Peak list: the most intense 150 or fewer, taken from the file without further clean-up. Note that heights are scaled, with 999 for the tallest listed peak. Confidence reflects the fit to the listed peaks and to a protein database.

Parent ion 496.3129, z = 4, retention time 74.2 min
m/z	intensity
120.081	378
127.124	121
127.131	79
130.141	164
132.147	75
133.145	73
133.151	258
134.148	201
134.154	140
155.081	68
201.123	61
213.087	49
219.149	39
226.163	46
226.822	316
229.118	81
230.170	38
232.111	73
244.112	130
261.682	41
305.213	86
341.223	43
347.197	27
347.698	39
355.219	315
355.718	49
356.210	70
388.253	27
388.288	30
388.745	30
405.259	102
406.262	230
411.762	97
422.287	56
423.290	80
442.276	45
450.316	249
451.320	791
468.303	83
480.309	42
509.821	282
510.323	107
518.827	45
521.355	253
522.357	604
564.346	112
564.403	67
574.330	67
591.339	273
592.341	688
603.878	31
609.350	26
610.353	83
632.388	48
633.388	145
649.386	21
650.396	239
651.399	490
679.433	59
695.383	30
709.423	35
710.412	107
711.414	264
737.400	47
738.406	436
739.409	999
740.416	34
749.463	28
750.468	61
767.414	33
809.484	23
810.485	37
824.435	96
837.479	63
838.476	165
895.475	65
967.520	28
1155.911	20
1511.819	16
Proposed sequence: [TMTpro]-VAPHILTVAPDLK[TMTpro]
Posterior probability: 0.99
Precursor error: +0.2 ppm | Source protein: Aspartate aminotransferase (aspC, Q6MQ59) | Organism: Bdellovibrio bacteriovorus | Measured neutral mass: 1981.222 Da
Fragment ions:
m/z 451.320: y1
m/z 226.163: y1²⁺
m/z 564.403: y2
m/z 679.433: y3
m/z 388.745: y4²⁺
m/z 355.219: b4²⁺
m/z 411.762: b5²⁺
m/z 468.303: b6²⁺
m/z 518.827: b7²⁺
m/z 603.878: b9²⁺
m/z 509.821: b7-H2O²⁺
m/z 305.213: whole tag
m/z 127.124: tag reporter
m/z 127.131: tag reporter
m/z 130.141: tag reporter
m/z 132.147: tag reporter
m/z 133.145: tag reporter
m/z 133.151: tag reporter
m/z 134.148: tag reporter
m/z 134.154: tag reporter
m/z 355.718: b4²⁺ iso1
m/z 510.323: b7-H2O²⁺ iso1
Probable second peptide in the scan: [TMTpro]-TWFVEAK[TMTpro], 3+, precursor 496.96. Ions: y2 522.357, b2 592.341, y3 651.399, b3 739.409, y4 750.468, b4 838.476, b5 967.520

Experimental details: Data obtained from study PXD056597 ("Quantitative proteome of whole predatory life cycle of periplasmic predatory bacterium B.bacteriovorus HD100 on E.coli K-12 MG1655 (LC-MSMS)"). The specimen is from Bdellovibrio bacteriovorus HD100. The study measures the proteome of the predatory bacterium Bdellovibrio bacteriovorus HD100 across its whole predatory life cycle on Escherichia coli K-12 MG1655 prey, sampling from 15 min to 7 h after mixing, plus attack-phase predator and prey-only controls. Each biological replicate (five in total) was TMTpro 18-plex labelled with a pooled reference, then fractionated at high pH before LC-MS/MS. The sample: strain: HD100 and K-12 MG1655; material: cell pellet; genotype: wild type; medium: Ca/HEPES buffer. Cleavage enzyme: trypsin. What were the spectra measured on? Orbitrap Fusion Lumos.